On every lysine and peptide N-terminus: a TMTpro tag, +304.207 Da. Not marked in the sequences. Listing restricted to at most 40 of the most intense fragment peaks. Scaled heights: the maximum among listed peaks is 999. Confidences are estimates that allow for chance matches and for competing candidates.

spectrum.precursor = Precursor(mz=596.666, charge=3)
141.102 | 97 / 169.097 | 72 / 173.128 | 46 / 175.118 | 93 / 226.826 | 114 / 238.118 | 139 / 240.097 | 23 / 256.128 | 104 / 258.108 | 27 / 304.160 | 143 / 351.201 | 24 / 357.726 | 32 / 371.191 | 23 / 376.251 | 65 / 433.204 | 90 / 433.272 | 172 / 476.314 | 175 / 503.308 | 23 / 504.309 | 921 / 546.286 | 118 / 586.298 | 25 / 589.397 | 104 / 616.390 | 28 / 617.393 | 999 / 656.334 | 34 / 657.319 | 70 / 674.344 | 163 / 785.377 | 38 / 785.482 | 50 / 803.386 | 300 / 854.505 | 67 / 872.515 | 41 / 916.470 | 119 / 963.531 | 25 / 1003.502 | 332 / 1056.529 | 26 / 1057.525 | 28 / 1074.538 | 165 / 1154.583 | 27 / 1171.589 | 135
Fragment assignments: [(175.118, "y1 +R"), (304.160, "y2 +E"), (433.204, "y3 +E"), (546.286, "y4 +L"), (674.344, "y5 +Q"), (803.386, "y6 +E"), (916.470, "y7 +L"), (1003.502, "y8 +S"), (1074.538, "y9 +A"), (1171.589, "y10 +P"), (586.298, "y10++"), (376.251, "b1 +A"), (433.272, "b2 +G"), (504.309, "b3 +A"), (617.393, "b4 +L"), (785.482, "b6 +PA"), (872.515, "b7 +S"), (656.334, "y5-H2O"), (657.319, "y5-NH3"), (785.377, "y6-H2O"), (1056.529, "y9-H2O"), (854.505, "b7-H2O"), (476.314, "a3"), (589.397, "a4"), (141.102, "int. PA-CO"), (169.097, "int. PA"), (238.118, "int. PAS-H2O"), (240.097, "int. EQ-H2O"), (256.128, "int. PAS"), (258.108, "int. EQ"), (371.191, "int. LEQ"), (1057.525, "y9-H2O iso1")]
Leading candidate: AGALPASLEQLEER
Match confidence: 0.99
Mods: only the fixed ones
Elemental formula: C71[13C]7H131N19[15N]2O26
Monoisotopic mass: 1786.9750 Da
Cleavages seen: 13 of 13
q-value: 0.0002
Protein: Protein translocase subunit SecD (secD, Q6MKZ2)
Species: Bdellovibrio bacteriovorus

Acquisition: This sample is of Bdellovibrio bacteriovorus HD100 origin. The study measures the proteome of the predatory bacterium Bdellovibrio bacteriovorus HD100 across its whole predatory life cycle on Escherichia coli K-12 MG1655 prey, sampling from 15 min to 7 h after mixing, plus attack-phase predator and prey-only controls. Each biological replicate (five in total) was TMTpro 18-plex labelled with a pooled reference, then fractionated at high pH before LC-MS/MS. Experimental condition: strain: HD100 and K-12 MG1655; material: cell pellet; genotype: wild type; medium: Ca/HEPES buffer. The protein sample was treated with trypsin for digestion. Measurements were performed with Orbitrap Fusion Lumos as the instrument.